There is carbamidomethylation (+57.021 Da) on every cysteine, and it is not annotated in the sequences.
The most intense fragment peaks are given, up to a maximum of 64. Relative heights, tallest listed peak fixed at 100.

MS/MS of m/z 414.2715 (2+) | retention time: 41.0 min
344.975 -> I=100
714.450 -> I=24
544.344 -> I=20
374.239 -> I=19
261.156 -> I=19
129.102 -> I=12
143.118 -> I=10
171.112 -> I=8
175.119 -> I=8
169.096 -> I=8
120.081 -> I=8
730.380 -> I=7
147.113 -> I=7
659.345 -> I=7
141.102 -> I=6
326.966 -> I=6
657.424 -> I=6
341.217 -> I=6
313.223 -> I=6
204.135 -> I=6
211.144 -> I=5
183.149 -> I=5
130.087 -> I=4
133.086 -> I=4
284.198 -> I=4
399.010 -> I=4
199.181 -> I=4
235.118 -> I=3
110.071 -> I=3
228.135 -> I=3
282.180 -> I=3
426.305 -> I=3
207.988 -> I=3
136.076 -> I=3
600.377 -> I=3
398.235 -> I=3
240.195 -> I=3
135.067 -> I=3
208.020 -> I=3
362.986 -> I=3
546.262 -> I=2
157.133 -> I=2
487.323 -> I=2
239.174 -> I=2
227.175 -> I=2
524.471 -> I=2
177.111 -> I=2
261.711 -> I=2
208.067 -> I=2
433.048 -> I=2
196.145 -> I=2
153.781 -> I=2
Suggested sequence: IGIGILGGK, firm
Explained intensity: 41%
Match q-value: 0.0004
Observed mass: 826.528 Da
Order not shown by the fragments: none
Matched peaks: 714.450: y8, 544.344: y6, 374.239: y4, 261.156: y3, 129.102: y1-18, 143.118: a2, 171.112: b2, 147.113: y1, 657.424: y7, 341.217: b4, 313.223: a4, 204.135: y2, 130.087: y1-17, 284.198: b3, 228.135: internal-GIG, 487.323: y5

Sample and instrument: Peptides were produced with trypsin as the protease. For these measurements the instrument was Q Exactive and fragmentation was done by HCD.